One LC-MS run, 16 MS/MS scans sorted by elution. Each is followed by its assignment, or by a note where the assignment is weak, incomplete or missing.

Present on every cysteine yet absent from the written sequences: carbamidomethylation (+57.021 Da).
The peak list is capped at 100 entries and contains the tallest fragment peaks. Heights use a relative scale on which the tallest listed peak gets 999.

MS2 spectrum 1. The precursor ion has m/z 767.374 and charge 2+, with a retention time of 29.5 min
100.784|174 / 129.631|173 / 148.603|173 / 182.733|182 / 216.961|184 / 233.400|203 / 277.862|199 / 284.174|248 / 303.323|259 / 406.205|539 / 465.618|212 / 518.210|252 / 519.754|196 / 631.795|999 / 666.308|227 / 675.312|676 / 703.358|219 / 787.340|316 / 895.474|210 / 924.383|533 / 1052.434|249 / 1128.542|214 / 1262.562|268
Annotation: no assignments
Putative IDs: not identified

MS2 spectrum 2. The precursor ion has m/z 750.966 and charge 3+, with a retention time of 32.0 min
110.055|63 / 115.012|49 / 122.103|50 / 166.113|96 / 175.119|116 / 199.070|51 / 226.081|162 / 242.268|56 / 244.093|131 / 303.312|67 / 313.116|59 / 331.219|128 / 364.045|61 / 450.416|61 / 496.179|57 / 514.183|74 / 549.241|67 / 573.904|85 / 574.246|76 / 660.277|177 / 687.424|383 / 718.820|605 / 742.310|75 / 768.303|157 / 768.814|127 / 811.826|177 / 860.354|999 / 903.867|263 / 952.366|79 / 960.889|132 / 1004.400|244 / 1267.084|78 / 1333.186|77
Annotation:
175.119,y(1)
331.219,y(2)
166.113,y(2)^2
660.277,y(11)^2
768.303,y(13)^2
811.826,y(14)^2
860.354,y(15)^2
903.867,y(16)^2
960.889,y(17)^2
1004.400,y(18)^2
244.093,b(2)
952.366,y(17)-17^2
226.081,b(2)-18
313.116,b(3)-18
514.183,b(5)-18
Putative IDs:
#1 ENSNSPSSEGNEEDEAEDRR 0.90
Chemical formula: C84H131N29O44

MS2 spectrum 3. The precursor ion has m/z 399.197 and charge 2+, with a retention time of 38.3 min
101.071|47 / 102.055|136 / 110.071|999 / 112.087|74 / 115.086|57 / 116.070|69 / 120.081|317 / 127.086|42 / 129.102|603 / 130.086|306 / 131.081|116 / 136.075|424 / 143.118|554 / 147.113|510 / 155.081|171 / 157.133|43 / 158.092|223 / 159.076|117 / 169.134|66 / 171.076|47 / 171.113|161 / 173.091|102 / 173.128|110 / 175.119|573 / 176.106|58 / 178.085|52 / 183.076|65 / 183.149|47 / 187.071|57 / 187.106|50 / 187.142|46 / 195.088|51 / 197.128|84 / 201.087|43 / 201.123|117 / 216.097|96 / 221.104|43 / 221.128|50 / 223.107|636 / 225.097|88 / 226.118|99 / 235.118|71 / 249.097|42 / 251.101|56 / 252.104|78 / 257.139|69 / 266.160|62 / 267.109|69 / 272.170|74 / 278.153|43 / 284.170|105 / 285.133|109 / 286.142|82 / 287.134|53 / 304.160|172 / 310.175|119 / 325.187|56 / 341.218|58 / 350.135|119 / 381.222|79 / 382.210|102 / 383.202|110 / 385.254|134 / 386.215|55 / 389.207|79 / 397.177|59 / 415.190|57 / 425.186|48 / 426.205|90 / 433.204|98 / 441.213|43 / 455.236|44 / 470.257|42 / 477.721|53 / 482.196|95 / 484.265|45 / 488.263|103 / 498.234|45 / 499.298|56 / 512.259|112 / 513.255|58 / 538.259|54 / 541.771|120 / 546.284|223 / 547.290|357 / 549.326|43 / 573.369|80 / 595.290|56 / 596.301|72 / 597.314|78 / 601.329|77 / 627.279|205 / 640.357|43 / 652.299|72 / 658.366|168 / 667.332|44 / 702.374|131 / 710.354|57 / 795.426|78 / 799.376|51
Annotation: no assignments
Putative IDs: none found

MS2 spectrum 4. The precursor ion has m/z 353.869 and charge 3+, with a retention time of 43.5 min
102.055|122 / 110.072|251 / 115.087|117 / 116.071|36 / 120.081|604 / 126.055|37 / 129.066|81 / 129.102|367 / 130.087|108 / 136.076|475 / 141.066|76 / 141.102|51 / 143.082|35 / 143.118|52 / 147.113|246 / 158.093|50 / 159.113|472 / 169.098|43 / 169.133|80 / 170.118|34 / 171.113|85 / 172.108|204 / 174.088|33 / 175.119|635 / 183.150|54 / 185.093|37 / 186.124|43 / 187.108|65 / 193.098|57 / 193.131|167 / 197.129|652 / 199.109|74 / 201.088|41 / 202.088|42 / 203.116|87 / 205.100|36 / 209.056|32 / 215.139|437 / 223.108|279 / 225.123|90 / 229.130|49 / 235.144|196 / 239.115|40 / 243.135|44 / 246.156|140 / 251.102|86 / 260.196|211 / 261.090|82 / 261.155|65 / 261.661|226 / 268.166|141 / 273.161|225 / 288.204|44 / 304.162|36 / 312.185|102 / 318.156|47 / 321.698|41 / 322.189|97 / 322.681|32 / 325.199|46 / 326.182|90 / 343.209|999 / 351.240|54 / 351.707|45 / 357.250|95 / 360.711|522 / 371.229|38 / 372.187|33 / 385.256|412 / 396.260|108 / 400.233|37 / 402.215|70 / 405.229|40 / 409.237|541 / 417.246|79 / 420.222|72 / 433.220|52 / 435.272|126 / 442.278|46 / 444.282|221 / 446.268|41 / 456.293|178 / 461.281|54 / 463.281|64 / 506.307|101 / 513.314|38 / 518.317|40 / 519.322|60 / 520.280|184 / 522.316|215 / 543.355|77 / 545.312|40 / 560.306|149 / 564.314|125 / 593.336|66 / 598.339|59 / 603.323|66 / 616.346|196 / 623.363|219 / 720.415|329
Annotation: no assignments
Putative IDs: none found

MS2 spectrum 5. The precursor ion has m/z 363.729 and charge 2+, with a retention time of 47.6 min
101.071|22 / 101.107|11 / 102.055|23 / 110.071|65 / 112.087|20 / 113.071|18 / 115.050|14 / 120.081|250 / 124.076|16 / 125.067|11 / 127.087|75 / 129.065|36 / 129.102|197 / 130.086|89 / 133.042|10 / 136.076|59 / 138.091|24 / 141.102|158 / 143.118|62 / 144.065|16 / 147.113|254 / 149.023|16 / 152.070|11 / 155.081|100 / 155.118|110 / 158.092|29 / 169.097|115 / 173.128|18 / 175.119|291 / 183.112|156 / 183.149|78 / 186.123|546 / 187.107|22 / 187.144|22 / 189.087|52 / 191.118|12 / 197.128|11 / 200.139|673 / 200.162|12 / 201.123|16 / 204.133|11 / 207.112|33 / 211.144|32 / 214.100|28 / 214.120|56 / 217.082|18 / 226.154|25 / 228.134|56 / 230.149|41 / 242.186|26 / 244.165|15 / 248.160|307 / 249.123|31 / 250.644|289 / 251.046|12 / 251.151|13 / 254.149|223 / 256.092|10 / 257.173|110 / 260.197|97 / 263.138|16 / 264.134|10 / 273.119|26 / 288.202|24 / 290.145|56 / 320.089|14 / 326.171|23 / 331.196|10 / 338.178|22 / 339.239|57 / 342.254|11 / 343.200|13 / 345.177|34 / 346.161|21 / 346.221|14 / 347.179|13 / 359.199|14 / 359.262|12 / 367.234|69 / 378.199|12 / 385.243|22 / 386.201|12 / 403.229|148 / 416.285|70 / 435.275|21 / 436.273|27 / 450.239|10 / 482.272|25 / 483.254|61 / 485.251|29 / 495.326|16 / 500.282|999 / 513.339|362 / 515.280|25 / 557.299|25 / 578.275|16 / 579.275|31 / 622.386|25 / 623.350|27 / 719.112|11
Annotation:
147.113,y(1)
260.197,y(2)
359.262,y(3)
416.285,y(4)
513.339,y(5)
257.173,y(5)^2
214.120,b(2)
129.102,y(1)-18
130.086,y(1)-17
242.186,y(2)-18
450.239,b(5)-17
186.123,a(2)
254.149,internal VPG
367.234,internal PGVL
101.107,Imm-K
Putative IDs:
#1 NVPGVLK 0.80

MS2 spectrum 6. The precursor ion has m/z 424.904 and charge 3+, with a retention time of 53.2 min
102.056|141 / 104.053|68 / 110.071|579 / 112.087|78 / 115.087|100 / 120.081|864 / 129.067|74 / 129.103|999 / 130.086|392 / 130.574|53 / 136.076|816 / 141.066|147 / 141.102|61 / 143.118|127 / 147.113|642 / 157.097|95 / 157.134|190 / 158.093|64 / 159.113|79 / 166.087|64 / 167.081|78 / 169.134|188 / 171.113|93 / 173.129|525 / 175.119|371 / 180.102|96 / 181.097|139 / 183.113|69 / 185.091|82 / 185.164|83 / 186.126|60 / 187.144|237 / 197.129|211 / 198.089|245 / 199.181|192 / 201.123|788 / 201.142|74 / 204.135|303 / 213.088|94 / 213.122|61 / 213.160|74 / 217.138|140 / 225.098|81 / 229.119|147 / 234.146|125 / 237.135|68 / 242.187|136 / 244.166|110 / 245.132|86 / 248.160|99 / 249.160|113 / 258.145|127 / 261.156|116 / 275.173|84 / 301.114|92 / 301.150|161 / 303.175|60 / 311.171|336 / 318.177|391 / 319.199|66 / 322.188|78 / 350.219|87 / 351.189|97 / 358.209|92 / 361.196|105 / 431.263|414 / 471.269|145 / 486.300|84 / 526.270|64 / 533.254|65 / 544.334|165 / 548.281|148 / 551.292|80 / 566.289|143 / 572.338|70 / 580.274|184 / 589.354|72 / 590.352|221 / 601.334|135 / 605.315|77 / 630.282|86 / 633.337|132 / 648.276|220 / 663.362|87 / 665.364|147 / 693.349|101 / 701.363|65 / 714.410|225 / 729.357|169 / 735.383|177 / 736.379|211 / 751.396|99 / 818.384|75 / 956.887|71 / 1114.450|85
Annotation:
147.113,y(1)
204.135,y(2)
318.177,y(3)
431.263,y(4)
213.160,b(2)
350.219,b(3)
566.289,b(5)
729.357,b(6)
129.103,y(1)-18
130.086,y(1)-17
186.126,y(2)-18
301.150,y(3)-17
548.281,b(5)-18
185.164,a(2)
701.363,a(6)
102.056,Imm-E
110.071,Imm-H
136.076,Imm-Y
Putative IDs:
#1 LVHSEYLINGK 0.99
Chemical formula: C58H93N15O17
Likely co-fragmented peptide: FNDAILDKPNK [z=3] - y(2) 261.156, y(3) 358.209, y(4) 486.300, y(5) 601.334, y(6) 714.410

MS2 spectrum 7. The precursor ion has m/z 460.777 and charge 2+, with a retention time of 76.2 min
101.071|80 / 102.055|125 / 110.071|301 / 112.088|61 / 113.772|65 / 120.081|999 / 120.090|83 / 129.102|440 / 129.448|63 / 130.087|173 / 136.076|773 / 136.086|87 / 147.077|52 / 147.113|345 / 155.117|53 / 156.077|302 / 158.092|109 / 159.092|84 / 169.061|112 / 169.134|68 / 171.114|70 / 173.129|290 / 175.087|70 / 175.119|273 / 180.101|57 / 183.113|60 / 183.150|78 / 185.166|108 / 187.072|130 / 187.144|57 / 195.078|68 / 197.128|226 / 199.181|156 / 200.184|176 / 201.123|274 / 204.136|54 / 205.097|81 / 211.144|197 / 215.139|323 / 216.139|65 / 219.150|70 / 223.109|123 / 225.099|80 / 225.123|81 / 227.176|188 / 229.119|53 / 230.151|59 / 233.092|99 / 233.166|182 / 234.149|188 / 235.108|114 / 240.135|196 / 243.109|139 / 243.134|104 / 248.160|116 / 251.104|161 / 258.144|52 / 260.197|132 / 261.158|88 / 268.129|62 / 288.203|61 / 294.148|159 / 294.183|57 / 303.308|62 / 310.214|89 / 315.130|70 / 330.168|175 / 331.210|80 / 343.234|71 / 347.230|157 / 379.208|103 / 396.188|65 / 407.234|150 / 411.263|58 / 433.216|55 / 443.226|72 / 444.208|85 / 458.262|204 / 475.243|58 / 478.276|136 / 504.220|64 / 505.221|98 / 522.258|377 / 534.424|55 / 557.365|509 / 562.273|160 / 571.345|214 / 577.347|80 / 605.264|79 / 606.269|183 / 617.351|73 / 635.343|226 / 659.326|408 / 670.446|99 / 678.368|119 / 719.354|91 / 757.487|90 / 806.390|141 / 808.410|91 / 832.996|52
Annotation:
147.113,y(1)
248.160,y(2)
347.230,y(3)
557.365,y(5)
670.446,y(6)
757.487,y(7)
251.104,b(2)
129.102,y(1)-18
130.087,y(1)-17
230.151,y(2)-18
233.092,b(2)-18
443.226,b(4)-18
223.109,a(2)
136.076,Imm-Y
Putative IDs:
#1 YSIPIVTK 0.90
Chemical formula: C44H73N9O12

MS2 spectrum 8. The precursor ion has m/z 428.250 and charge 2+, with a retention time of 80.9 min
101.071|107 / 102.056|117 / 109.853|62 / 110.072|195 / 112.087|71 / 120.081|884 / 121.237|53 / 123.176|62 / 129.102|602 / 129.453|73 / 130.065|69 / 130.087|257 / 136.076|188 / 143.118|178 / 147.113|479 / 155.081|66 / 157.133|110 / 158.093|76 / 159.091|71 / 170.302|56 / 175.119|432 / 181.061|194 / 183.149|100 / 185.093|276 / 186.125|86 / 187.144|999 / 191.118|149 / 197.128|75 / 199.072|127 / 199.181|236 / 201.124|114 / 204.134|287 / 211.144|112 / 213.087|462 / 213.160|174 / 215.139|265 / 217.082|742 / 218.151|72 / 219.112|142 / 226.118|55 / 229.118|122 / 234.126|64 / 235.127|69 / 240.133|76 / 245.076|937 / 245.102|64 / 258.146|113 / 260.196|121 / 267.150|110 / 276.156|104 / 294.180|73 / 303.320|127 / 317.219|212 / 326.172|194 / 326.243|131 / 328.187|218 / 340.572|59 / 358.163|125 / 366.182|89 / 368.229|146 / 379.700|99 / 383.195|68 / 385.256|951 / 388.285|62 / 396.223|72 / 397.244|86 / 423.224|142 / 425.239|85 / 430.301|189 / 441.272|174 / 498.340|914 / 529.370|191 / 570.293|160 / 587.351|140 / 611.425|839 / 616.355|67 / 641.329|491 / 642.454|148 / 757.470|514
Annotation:
175.119,y(1)
385.256,y(3)
498.340,y(4)
611.425,y(5)
245.076,b(2)
358.163,b(3)
158.093,y(1)-17
368.229,y(3)-17
217.082,a(2)
102.056,Imm-E
112.087,Imm-R-17
Putative IDs:
#1 DEILPLR 0.25

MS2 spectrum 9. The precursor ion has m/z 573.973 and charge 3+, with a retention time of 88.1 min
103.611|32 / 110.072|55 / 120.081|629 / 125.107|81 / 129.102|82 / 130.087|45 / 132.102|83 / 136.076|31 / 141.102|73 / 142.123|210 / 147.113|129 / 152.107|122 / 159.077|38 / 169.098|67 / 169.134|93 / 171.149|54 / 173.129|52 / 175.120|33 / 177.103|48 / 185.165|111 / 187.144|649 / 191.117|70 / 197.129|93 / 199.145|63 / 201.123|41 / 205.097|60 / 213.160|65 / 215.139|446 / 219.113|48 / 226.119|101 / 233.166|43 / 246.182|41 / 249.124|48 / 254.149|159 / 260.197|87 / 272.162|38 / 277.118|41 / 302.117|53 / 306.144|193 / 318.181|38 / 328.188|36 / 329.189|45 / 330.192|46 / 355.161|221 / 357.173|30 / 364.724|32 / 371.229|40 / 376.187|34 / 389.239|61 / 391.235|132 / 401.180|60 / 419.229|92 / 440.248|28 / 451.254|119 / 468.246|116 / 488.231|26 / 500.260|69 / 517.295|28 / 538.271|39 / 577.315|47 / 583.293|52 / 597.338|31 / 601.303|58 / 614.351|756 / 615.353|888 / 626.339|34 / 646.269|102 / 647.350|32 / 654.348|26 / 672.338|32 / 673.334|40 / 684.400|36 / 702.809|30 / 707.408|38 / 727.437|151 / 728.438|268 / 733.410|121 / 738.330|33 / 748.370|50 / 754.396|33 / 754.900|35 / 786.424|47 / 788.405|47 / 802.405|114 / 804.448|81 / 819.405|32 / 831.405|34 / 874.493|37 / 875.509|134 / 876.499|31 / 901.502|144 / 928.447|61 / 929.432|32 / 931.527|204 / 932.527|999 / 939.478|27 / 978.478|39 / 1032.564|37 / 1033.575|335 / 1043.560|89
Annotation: no assignments
Putative IDs: not identified

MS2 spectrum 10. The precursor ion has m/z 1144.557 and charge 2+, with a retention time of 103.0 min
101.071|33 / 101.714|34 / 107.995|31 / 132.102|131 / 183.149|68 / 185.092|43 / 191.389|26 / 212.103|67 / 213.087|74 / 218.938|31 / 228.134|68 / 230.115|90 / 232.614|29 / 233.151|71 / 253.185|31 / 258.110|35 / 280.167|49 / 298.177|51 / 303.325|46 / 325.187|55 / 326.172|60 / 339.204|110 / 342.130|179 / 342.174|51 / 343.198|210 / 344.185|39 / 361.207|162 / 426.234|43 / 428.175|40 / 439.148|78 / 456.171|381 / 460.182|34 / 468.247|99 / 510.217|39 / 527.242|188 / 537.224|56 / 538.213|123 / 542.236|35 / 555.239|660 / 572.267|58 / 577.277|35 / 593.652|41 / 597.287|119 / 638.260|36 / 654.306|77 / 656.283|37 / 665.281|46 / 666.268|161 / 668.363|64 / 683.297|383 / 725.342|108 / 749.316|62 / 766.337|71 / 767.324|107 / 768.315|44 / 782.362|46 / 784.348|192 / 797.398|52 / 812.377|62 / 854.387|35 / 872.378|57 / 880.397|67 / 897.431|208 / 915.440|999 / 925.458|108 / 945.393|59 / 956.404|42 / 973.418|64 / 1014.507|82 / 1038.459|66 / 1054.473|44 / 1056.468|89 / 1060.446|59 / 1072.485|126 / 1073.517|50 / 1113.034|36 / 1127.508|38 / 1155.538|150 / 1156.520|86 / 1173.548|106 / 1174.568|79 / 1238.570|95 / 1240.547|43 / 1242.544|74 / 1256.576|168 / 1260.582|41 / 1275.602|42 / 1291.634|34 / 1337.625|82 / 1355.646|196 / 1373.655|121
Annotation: no assignments
Putative IDs: unassigned

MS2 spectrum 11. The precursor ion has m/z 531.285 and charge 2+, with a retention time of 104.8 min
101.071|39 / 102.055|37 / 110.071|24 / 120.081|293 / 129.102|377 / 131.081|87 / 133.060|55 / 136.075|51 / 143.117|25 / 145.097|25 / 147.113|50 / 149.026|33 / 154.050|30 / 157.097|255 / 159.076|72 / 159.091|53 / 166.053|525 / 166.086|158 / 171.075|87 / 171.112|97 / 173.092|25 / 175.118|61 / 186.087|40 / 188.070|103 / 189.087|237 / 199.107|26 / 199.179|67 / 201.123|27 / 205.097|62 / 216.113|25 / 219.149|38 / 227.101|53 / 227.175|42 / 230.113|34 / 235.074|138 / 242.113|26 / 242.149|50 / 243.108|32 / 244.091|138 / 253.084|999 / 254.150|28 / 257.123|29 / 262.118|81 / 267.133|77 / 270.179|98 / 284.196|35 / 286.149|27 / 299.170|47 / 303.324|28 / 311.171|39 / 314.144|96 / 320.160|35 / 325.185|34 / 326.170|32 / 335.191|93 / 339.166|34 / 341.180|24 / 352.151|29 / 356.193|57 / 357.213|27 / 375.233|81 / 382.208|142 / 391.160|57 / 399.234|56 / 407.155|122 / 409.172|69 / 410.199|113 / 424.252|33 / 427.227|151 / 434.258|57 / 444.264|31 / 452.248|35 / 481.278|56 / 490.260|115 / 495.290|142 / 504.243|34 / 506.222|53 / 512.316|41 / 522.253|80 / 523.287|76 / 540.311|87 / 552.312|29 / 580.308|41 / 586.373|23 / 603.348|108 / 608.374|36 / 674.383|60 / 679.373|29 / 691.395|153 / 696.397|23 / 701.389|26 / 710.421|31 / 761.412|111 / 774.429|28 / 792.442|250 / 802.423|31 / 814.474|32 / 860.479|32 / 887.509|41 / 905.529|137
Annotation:
175.118,y(1)
375.233,y(3)
490.260,y(4)
357.213,b(3)
Putative IDs:
#1 KLDTNDLSR 0.30

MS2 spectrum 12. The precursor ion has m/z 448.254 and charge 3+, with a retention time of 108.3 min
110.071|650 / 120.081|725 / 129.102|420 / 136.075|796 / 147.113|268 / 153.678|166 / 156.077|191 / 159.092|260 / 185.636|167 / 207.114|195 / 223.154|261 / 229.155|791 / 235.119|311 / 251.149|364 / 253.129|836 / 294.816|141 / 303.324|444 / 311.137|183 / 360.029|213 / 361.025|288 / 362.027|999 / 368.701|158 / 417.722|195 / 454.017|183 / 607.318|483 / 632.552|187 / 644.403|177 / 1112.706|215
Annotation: no assignments
Putative IDs: no confident match

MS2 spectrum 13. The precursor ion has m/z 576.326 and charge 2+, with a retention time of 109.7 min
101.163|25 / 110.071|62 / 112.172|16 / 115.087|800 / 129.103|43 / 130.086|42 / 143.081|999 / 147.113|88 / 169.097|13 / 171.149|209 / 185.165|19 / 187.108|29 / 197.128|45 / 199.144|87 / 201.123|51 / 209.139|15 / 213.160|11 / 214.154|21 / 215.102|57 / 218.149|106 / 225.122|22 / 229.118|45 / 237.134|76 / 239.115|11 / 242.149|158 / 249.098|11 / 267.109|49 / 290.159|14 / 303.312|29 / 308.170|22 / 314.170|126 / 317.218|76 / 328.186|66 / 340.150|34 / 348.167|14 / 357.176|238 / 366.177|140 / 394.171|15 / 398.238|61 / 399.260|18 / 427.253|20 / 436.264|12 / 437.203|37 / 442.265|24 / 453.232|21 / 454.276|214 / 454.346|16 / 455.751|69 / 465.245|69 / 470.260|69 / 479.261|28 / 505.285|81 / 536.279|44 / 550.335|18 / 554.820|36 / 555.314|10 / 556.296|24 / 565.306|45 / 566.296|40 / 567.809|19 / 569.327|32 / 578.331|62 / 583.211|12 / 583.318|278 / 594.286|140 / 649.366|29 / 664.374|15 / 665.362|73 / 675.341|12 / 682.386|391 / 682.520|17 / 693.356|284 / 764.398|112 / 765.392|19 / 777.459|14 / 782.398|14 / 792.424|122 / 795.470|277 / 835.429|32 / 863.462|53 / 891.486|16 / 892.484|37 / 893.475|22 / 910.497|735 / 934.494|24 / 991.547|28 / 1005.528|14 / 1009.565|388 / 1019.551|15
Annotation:
147.113,y(1)
583.318,y(5)
682.386,y(6)
795.470,y(7)
398.238,y(7)^2
357.176,b(3)
470.260,b(4)
569.327,b(5)
1005.528,b(9)
129.103,y(1)-18
130.086,y(1)-17
565.306,y(5)-18
566.296,y(5)-17
664.374,y(6)-18
665.362,y(6)-17
777.459,y(7)-18
892.484,y(8)-17
225.122,b(2)-18
340.150,b(3)-17
453.232,b(4)-17
442.265,a(4)
567.809,p-17^2
328.186,internal LVD
110.071,Imm-H
Putative IDs:
#1 EINLVDAHLK 0.65

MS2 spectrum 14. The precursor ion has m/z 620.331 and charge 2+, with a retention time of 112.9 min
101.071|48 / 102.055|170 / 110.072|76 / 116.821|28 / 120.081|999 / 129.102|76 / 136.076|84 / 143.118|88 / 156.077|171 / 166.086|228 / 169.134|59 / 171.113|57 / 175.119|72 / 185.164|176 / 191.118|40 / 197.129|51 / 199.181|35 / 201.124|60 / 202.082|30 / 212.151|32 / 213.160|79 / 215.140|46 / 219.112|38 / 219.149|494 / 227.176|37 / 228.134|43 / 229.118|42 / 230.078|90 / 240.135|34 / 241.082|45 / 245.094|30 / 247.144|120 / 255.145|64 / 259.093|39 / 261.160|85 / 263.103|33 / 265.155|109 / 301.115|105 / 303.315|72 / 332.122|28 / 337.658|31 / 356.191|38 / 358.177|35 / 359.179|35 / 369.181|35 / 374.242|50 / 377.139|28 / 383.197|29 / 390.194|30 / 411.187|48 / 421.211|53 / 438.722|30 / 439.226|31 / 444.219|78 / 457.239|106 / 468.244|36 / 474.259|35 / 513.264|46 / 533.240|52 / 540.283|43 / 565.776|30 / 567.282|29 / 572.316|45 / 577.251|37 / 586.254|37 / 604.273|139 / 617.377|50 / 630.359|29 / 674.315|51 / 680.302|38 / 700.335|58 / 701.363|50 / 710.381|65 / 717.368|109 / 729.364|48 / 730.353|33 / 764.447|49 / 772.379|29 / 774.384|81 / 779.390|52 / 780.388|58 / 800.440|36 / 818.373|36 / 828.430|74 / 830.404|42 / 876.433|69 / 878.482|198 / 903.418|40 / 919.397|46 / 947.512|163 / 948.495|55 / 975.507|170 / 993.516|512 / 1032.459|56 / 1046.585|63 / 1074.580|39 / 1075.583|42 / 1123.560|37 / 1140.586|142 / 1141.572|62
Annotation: no assignments
Putative IDs: unknown

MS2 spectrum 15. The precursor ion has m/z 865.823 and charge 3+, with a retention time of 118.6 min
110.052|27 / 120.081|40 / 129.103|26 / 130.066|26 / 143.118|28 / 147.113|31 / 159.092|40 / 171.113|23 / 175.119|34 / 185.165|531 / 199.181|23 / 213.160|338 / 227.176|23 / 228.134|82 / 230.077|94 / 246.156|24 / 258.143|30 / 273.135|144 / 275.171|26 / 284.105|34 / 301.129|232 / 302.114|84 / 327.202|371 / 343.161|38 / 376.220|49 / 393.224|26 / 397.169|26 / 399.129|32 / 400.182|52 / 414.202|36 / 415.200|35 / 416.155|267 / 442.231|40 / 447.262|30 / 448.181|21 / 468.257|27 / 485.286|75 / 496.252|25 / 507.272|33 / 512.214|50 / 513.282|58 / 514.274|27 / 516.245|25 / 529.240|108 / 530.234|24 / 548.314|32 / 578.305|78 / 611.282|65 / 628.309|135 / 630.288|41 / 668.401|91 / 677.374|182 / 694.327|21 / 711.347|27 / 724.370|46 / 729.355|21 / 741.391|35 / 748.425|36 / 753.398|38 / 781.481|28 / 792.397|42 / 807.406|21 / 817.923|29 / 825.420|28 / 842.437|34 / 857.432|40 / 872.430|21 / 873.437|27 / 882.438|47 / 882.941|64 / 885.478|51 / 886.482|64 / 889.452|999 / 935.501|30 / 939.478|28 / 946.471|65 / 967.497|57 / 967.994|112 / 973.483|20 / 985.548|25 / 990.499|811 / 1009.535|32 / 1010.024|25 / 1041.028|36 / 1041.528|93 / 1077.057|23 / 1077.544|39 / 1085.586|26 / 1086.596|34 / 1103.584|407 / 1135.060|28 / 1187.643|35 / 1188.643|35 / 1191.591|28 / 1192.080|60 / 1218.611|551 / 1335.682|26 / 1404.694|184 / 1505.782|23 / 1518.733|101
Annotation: no assignments
Putative IDs: unassigned

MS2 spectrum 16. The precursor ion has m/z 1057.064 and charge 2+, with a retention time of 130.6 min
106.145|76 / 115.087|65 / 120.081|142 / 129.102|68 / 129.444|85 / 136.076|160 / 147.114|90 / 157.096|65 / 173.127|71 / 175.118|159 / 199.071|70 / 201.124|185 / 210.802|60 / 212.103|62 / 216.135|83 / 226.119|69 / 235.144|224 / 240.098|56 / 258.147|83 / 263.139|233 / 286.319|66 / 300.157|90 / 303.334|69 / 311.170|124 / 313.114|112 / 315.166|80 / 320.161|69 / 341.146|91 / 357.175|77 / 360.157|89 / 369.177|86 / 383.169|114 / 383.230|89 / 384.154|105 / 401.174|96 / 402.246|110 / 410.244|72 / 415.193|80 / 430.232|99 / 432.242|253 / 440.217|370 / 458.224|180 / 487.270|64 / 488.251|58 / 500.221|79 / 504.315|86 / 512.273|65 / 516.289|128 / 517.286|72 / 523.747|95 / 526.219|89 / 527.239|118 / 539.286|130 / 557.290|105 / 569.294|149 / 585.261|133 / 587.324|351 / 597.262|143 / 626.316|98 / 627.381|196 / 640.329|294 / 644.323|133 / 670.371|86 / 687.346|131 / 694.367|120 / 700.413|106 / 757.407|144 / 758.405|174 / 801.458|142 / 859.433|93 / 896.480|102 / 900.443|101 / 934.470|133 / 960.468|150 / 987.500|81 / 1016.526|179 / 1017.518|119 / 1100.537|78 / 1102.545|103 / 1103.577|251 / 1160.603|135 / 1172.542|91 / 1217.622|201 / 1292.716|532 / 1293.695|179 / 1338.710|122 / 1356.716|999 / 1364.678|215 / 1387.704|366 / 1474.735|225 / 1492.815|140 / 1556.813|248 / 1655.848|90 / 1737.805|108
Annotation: no assignments
Putative IDs: no confident match

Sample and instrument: The proteins were cleaved with trypsin. Fragmented by HCD.